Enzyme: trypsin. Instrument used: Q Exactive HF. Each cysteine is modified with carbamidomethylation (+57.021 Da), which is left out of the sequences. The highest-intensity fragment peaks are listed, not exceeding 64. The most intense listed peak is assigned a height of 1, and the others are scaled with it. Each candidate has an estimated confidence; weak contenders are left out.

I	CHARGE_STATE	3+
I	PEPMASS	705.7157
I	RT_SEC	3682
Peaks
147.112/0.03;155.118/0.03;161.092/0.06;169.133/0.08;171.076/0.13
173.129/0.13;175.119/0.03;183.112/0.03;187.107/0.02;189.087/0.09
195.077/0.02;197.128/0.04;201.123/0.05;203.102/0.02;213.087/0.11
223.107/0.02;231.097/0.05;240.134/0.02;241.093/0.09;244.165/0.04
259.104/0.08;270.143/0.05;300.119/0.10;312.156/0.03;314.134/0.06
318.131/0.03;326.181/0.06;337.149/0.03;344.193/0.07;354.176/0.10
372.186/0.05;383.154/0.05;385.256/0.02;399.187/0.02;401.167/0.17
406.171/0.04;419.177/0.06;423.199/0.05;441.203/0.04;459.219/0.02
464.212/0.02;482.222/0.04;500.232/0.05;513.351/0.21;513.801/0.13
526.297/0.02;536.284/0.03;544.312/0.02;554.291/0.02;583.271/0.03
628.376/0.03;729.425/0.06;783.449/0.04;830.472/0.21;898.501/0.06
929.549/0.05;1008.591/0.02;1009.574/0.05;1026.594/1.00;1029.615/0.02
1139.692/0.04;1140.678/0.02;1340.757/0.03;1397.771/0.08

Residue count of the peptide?
21 amino acid residues.

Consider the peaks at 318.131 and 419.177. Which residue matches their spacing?
Taking the difference yields 101.046, in agreement with threonine (T), residue mass 101.048.

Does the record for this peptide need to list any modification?
No, there is none to report.

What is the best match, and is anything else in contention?
STETVSIGGGSIPVTTDLRPK (99%)

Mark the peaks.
[(147.11, "y1+"), (161.09, "a2+"), (169.13, "internal PV-CO"), (171.08, "b2-H2O+"), (173.13, "internal TV-CO"), (183.11, "internal TV-H2O"), (187.11, "internal VS"), (189.09, "b2+"), (197.13, "internal PV"), (201.12, "internal TV"), (203.10, "internal TT"), (213.09, "internal TE-H2O"), (231.10, "internal TE"), (244.17, "y2+"), (259.10, "internal GGGS"), (300.12, "b3-H2O+"), (318.13, "b3+"), (401.17, "b4-H2O+"), (419.18, "b4+"), (500.23, "b5-H2O+"), (513.35, "y4+"), (513.80, "y9++"), (628.38, "y5+"), (729.43, "y6+"), (830.47, "y7+"), (929.55, "y8+"), (1008.59, "y9-H2O+"), (1009.57, "y9-NH3+"), (1026.59, "y9+"), (1340.76, "y13+"), (1397.77, "y14+")]

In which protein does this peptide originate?
Carboxypeptidase regulatory-like domain-containing protein (DPMN_005284, A0A9D4MSY7), residues 496 to 516.

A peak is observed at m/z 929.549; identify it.
Peak at m/z 929.549, assigned y8+: the last 8 residues (VTTDLRPK), charge 1+.

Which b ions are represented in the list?
b2, b3 and b4.

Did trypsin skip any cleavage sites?
Zero missed sites.